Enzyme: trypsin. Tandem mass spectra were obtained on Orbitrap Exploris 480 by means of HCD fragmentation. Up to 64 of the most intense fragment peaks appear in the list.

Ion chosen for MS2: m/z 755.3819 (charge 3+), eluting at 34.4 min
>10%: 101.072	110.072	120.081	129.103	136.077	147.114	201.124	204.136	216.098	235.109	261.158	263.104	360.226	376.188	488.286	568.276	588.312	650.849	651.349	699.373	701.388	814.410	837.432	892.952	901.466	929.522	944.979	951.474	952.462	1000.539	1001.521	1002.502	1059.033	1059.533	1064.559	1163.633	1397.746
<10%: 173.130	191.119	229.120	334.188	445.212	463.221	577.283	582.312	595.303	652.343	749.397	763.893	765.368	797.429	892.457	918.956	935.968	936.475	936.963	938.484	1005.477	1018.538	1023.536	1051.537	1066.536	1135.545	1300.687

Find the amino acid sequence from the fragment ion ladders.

With a charge of 3+, the precursor at m/z 755.3819 amounts to 2263.124 Da as a neutral molecule.

Start at 19.018 (water plus a proton) and follow the y series from the C-terminus:
y1 147.114: +128.096 = K
y2 204.136: +57.022 = G
y3 261.158: +57.022 = G
y4 360.226: +99.068 = V
y5 488.286: +128.060 = Q
y6 651.349: +163.063 = Y
y7 814.410: +163.061 = Y
y8 951.474: +137.064 = H
y9 1064.559: +113.085 = L/I
y10 1163.633: +99.074 = V
y11 1300.687: +137.054 = H
y12 1397.746: +97.059 = P
Delta (MH+ - last y): 866.39 = unidentified residues

b ladder from the N-terminus, baseline proton = 1.007:
b2 263.104: +262.097 = a gap (could be D + F, or M + M, in either order)
b3 376.188: +113.084 = L/I
b4 463.221: +87.033 = S

Joining the ladders at b 463.221 and y 1397.746: 404.17 = unidentified residues

The steps fix <gap 262.097>LS<gap 404.17>PHVLHYYQVGGK, where a mass stands for residues that they leave open. Mass does not tell L from I, so L stands for either.

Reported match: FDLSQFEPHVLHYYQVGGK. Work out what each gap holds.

- FD: calculated 262.095, observed 262.097
- QFE: calculated 404.170, observed 404.17
The whole peptide comes to 2263.106 Da, against 2263.124 measured.

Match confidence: 0.99
Peak identities: imm(F) (120.08); y12++ (699.37); b2 (263.10); y16++ (944.98); y14++ (837.43); y15-NH3++ (892.95); y9 (1064.56); a2 (235.11); y8 (951.47); y1-H2O (129.10); int(LS) (201.12); y3 (261.16); y6 (651.35); y12 (1397.75); y17++ (1001.52); y18++ iso1 (1059.53); y7 (814.41); y15++ (901.47); int(SQ) (216.10); y4 (360.23); b3 (376.19); b16++ (1002.50); imm(Q) (101.07); y10 (1163.63); y1 (147.11); imm(Y) (136.08); imm(H) (110.07); y11++ (650.85); y2 (204.14); y18++ (1059.03); y5 (488.29); y15-H2O++ (892.46); y13++ (763.89); y16-H2O++ iso1 (936.48); y10++ (582.31); int(LS-CO) (173.13); b4 (463.22); int(DL) (229.12); b4-H2O (445.21); y11 (1300.69); int(LHYY) (577.28); y16-H2O++ (935.97); int(PHV) (334.19)